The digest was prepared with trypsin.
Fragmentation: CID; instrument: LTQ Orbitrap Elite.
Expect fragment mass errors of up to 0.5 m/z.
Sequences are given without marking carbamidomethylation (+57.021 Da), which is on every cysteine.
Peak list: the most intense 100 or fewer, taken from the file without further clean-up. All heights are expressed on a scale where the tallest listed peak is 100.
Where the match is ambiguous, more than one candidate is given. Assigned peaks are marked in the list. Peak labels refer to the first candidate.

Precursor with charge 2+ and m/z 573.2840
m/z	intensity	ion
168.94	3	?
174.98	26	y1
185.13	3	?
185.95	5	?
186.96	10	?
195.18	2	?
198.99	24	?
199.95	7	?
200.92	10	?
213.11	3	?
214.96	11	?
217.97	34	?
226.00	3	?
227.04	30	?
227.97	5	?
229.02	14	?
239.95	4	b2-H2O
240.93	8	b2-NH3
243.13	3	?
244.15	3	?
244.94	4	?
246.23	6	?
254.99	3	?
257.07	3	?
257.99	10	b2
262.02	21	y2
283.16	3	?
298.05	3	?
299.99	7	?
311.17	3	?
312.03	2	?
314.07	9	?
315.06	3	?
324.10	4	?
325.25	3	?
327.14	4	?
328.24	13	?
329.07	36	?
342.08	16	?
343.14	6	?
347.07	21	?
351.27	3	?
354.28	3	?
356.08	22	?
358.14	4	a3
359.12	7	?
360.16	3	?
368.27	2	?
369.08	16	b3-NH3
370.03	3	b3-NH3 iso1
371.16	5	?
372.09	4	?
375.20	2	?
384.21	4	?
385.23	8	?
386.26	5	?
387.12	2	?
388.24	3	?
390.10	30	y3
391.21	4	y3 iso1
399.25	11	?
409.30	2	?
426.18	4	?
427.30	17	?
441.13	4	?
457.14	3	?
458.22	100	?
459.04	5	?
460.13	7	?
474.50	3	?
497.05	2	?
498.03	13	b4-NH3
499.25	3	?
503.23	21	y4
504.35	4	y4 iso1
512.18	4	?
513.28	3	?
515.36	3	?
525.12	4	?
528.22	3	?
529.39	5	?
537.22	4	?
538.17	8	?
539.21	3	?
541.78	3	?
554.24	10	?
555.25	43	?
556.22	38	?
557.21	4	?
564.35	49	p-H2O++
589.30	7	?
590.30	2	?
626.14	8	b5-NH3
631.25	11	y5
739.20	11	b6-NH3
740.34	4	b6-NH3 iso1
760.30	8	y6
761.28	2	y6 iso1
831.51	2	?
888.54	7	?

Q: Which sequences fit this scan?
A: QEQEQLQSR
ID confidence: 0.99

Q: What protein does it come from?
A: Chromosome partition protein MukB (mukB, Q8XDG0), residues 585 to 593.